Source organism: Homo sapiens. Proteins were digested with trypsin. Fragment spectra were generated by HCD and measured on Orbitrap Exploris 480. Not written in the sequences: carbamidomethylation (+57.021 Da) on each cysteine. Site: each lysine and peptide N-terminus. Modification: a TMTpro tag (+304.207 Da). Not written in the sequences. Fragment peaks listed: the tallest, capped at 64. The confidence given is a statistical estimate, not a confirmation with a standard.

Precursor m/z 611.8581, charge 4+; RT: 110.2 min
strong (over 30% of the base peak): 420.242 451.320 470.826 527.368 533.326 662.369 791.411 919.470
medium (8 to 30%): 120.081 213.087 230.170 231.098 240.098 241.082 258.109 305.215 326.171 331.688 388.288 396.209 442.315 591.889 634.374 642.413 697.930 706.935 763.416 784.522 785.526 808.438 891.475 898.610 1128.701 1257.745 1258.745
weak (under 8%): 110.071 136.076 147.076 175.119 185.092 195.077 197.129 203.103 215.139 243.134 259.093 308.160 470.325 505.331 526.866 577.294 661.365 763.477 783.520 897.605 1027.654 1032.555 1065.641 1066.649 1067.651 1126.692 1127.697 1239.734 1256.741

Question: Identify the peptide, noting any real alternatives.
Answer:
1. DLEEQIETELGKK | confident

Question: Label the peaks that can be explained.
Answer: 203.103: int. ET-CO; 213.087: int. ET-H2O; 215.139: int. LE-CO; 231.098: int. ET; 240.098: int. EQ-H2O; 241.082: int. EE-H2O; 243.134: int. LE; 258.109: int. EQ; 259.093: int. EE; 305.215: whole tag; 420.242: b1; 442.315: y2²⁺; 451.320: y1; 470.826: y3²⁺; 505.331: a2; 527.368: y4²⁺; 533.326: b2; 591.889: y5²⁺; 634.374: a3; 642.413: y6²⁺; 662.369: b3; 697.930: y7-H2O²⁺; 706.935: y7²⁺; 763.416: a4; 763.477: y8²⁺; 791.411: b4; 891.475: a5; 919.470: b5; 1032.555: b6

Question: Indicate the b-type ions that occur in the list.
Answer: b1, b2, b3, b4, b5 and b6.

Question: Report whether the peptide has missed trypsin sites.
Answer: 1; cleavage was missed after K12.

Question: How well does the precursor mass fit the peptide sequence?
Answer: The m/z should be 611.8571 in theory, so the error is +1.7 ppm.